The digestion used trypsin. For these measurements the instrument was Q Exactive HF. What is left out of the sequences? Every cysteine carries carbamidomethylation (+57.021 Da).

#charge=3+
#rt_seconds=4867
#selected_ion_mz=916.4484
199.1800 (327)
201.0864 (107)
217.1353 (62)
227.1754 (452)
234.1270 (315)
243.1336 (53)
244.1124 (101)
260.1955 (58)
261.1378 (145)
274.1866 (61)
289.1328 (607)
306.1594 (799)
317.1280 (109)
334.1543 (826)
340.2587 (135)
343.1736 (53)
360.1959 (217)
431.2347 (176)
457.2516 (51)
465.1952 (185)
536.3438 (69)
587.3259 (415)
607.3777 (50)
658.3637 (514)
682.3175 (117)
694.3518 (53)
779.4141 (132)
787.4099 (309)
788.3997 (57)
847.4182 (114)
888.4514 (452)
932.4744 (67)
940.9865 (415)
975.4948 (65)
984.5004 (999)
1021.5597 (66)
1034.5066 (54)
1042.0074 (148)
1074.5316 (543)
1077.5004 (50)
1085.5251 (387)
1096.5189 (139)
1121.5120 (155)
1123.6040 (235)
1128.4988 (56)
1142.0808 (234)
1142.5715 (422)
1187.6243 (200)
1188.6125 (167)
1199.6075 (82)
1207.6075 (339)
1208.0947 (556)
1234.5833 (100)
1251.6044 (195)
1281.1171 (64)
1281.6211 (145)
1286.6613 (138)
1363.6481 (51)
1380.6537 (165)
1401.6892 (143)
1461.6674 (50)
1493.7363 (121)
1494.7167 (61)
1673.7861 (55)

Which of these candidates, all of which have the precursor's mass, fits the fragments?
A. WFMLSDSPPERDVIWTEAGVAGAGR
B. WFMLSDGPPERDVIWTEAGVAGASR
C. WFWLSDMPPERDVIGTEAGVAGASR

Choose A, WFMLSDSPPERDVIWTEAGVAGAGR.

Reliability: confident, 99%
Interpreted peaks: 201.09 -> EA internal, 306.16 -> a2, 334.15 -> b2, 343.17 -> y4-NH3, 360.20 -> y4, 431.23 -> y5, 465.20 -> b3, 587.33 -> y7, 658.36 -> y8, 694.35 -> PPERDV internal, 779.41 -> y15²⁺, 787.41 -> y9, 888.45 -> y10, 932.47 -> y18-NH3²⁺, 940.99 -> y18²⁺, 975.49 -> y19-H2O²⁺, 984.50 -> y19²⁺, 1042.01 -> y20²⁺, 1074.53 -> y11, 1085.53 -> y21²⁺, 1142.08 -> y22²⁺, 1187.62 -> y12, 1207.61 -> y23²⁺, 1281.12 -> y24²⁺, 1281.62 -> y24²⁺ iso1, 1286.66 -> y13, 1401.69 -> y14, 1461.67 -> b12, 1673.79 -> b14